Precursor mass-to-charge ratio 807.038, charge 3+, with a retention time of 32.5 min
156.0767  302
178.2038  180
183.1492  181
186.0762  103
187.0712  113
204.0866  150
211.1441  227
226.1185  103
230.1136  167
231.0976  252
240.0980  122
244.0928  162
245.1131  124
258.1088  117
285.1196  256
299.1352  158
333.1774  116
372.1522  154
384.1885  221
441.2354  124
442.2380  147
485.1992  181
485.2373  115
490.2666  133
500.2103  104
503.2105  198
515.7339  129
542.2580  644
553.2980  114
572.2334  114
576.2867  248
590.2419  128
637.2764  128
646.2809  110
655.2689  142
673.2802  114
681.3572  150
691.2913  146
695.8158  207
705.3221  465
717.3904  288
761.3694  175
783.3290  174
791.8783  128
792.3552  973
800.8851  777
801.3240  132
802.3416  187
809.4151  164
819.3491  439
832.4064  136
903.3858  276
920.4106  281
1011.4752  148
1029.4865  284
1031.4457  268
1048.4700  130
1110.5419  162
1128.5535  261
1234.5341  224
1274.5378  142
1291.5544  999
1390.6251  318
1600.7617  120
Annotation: {"y(1)": 156.08, "internal PL-CO": 183.15, "internal GE": 187.07, "internal PL": 211.14, "internal QP": 226.12, "b(3)": 230.11, "internal EQ-H2O": 240.10, "internal GGE": 244.09, "internal EQ": 258.11, "y(2)": 285.12, "b(4)-H2O": 299.14, "internal GGEQ": 372.15, "y(3)": 384.19, "b(6)-H2O": 485.20, "y(4)": 485.24, "b(6)": 503.21, "y(9)-H2O²⁺": 515.73, "y(5)": 542.26, "internal PLVGGE": 553.30, "b(7)-H2O": 572.23, "b(7)": 590.24, "y(12)-H2O²⁺": 637.28, "y(12)²⁺": 646.28, "b(8)-H2O": 673.28, "b(8)": 691.29, "y(13)²⁺": 695.82, "y(6)": 705.32, "y(15)-H2O²⁺": 791.88, "y(7)": 792.36, "y(15)²⁺": 800.89, "b(9)": 819.35, "y(8)-NH3": 903.39, "y(8)": 920.41, "b(11)-H2O": 1011.48, "b(11)": 1029.49, "y(9)-NH3": 1031.45, "y(9)": 1048.47, "b(12)-H2O": 1110.54, "b(12)": 1128.55, "y(11)": 1234.53, "y(12)-NH3": 1274.54, "y(12)": 1291.55, "y(13)": 1390.63, "y(15)": 1600.76}
Interpretation: GATSGESTQPLVGGEQQSYGTVEH
Assignment confidence: very strong, 99%
Other candidates: none in contention
Modified residues: none
Elemental formula: C100H155N29O41
Backbone bonds with an ion: 17 of 23
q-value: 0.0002
Source protein: Uncharacterized protein (LOC112294499, A0A2K1J512)
Position in protein: 2-25
Species: Physcomitrium patens

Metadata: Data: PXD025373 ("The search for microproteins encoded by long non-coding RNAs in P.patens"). Sample from Physcomitrium patens. Sample conditions: material: gametophore; extract: endogenous peptides. Enzyme: none (no digestion step). Peptides were fragmented with HCD and the spectra were recorded on Q Exactive HF.